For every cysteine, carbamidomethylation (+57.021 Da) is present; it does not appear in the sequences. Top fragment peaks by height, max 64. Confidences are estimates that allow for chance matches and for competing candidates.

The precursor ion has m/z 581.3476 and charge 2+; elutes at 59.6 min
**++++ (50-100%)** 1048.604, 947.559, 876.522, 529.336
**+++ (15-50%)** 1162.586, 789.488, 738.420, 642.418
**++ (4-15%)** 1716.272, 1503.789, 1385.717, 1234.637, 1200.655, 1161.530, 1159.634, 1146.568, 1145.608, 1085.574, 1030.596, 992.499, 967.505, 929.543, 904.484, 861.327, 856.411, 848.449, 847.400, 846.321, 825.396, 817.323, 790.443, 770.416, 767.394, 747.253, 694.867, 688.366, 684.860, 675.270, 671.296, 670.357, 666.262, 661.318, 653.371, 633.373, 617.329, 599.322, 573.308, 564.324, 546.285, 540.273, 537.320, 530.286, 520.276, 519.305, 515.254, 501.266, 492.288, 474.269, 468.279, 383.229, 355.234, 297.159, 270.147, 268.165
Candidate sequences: {"ITASFLPTAIK": "99%"}
PTMs: none | Monoisotopic mass: 1160.6805 Da | Matched intensity: 50% | Neutral mass: 1160.681 Da | Order not fixed by the main ion series: P7-K11
Annotation: y5 = 529.34, y6 = 642.42, y7 = 789.49, y8 = 876.52, y9 = 947.56, y10 = 1048.60, b5 = 520.28, y9-H2O = 929.54, y10-H2O = 1030.60, b3-H2O = 268.17, int. PTA = 270.15, int. LPTA = 383.23

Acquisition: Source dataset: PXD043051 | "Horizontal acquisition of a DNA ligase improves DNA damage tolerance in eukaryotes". This one is from Adineta vaga. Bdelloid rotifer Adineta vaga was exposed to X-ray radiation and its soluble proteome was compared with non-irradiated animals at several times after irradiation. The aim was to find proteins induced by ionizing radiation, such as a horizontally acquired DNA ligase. Sample conditions: material: whole animal soluble protein extract. The digest was prepared with trypsin. Tandem mass spectra were obtained on timsTOF Pro.